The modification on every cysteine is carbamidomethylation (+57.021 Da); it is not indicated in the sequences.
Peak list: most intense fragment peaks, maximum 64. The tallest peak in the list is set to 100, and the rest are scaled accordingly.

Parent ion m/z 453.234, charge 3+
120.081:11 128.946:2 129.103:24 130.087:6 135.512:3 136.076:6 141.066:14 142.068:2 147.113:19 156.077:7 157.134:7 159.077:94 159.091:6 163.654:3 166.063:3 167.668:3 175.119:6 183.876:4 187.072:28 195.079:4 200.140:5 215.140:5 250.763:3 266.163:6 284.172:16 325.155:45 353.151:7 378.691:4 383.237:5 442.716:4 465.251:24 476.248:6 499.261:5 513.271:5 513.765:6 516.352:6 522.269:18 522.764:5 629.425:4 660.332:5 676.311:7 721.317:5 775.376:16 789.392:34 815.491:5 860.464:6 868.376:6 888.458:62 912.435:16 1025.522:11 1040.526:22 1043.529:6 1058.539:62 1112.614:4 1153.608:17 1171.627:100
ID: DALENRFEVHK
Reliability: firm, 99%
Elemental formula: C59H92N18O19 | Monoisotopic mass: 1356.6786 Da | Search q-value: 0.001 | Protein match: UPF0160 protein C27H6.8 (LOC113499403, A0A7E5W621) | Neutral mass: 1356.680 Da
Matched peaks: 120.081: imm. F, 129.103: y1-H2O+, 130.087: y1-NH3+, 147.113: y1+, 159.077: a2+, 187.072: b2+, 266.163: y2-H2O+, 284.172: y2+, 383.237: y3+, 465.251: y7++, 1040.526: y8-H2O+, 1058.539: y8+, 1153.608: y9-H2O+, 1171.627: y9+

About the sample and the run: Species listed for the study: Spodoptera frugiperda and Trichoplusia ni. The proteins were cleaved with trypsin. Charge deconvolution was applied to those fragments whose charge was readable.